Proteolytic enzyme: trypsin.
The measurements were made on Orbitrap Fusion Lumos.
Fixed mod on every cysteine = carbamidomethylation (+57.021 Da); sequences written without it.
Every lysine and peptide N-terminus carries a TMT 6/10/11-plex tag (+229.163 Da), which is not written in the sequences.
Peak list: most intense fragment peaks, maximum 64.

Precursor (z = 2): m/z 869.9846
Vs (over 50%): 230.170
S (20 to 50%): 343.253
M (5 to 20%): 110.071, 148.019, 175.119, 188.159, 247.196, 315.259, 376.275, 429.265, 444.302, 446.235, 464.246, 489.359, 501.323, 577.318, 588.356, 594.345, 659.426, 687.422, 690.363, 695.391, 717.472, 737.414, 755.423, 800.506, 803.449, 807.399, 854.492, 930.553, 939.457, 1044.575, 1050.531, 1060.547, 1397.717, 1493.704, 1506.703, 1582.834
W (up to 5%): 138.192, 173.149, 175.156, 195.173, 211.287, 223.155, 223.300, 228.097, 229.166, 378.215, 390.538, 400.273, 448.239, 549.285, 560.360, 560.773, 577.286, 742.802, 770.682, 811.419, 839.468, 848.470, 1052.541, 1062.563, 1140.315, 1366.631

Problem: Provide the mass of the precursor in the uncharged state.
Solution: 1737.955 Da, from (m/z − 1.00728) × 2.

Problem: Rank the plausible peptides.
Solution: LTGSVLEDTW(diox)K, 90%

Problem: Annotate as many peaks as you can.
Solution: y1 at 376.275, y2 at 594.345, y3 at 695.391, y5 at 939.457, y6 at 1052.541, b1 at 343.253, b2 at 444.302, b3 at 501.323, b4 at 588.356, b5 at 687.422, b6 at 800.506, b8 at 1044.575, y2-NH3 at 577.318, a1 at 315.259, a4 at 560.360, a5 at 659.426, whole tag at 230.170